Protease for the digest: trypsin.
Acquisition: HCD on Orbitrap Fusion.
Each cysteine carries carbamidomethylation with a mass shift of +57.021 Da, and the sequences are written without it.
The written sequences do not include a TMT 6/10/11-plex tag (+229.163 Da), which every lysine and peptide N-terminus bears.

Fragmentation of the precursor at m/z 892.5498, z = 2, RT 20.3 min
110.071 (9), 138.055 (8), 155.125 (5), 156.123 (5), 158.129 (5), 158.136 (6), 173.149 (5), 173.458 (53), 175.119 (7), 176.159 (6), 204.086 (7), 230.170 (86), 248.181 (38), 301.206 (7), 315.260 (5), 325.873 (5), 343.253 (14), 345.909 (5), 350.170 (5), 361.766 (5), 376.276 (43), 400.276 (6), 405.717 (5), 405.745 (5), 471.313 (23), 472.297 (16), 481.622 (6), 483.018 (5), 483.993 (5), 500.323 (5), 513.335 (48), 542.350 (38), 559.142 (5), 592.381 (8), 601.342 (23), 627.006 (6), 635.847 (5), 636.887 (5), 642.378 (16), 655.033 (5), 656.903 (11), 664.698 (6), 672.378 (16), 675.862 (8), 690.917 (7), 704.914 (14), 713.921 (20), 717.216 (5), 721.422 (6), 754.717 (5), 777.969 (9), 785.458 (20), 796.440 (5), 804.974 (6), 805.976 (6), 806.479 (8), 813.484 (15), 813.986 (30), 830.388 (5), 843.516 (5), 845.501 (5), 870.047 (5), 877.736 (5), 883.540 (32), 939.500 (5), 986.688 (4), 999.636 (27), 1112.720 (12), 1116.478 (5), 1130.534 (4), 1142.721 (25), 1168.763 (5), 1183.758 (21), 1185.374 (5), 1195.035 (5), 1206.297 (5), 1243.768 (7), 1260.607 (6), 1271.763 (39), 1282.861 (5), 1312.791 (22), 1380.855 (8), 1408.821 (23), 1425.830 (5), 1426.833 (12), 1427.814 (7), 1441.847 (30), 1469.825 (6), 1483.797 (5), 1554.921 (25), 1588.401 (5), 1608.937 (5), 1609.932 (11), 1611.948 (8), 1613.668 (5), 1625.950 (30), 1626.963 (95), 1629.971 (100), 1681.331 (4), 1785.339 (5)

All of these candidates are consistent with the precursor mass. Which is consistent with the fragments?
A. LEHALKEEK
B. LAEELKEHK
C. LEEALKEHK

Option C. b and y ions matched to peaks: 9 for A, 15 for B and 21 for C.

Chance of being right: 0.99
Peak annotations: [(376.276, "y(1)"), (513.335, "y(2)"), (642.378, "y(3)"), (999.636, "y(4)"), (500.323, "y(4)^2+"), (1112.720, "y(5)"), (1183.758, "y(6)"), (592.381, "y(6)^2+"), (1312.791, "y(7)"), (656.903, "y(7)^2+"), (1441.847, "y(8)"), (721.422, "y(8)^2+"), (343.253, "b(1)"), (472.297, "b(2)"), (601.342, "b(3)"), (672.378, "b(4)"), (785.458, "b(5)"), (1142.721, "b(6)"), (1271.763, "b(7)"), (1408.821, "b(8)"), (704.914, "b(8)^2+"), (315.260, "a(1)"), (1243.768, "a(7)"), (883.540, "p-H2O^2+"), (110.071, "immonium H"), (230.170, "intact tag")]